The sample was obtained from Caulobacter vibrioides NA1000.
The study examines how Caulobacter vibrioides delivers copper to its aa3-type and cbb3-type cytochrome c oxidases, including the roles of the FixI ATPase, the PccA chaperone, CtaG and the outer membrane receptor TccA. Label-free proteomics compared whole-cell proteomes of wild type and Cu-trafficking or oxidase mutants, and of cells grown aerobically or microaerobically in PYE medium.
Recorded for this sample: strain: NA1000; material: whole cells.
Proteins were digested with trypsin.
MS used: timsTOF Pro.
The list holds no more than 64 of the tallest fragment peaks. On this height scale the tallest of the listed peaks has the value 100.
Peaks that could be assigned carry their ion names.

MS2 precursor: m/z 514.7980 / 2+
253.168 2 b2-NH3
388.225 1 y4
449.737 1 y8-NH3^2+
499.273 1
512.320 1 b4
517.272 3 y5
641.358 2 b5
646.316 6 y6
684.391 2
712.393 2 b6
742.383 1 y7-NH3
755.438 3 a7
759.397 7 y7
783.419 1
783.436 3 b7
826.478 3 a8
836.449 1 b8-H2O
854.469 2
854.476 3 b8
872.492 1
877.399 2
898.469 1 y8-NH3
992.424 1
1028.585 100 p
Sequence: LRIEEAAAR
Estimated probability: 0.99
Calculated mass: 1027.5774 Da; Error: +3.9 ppm; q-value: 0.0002; Protein match: Methylmalonyl-CoA mutase (CCNA_02459, A0A0H3C9U4); Position in protein: 433-441; Species: Caulobacter vibrioides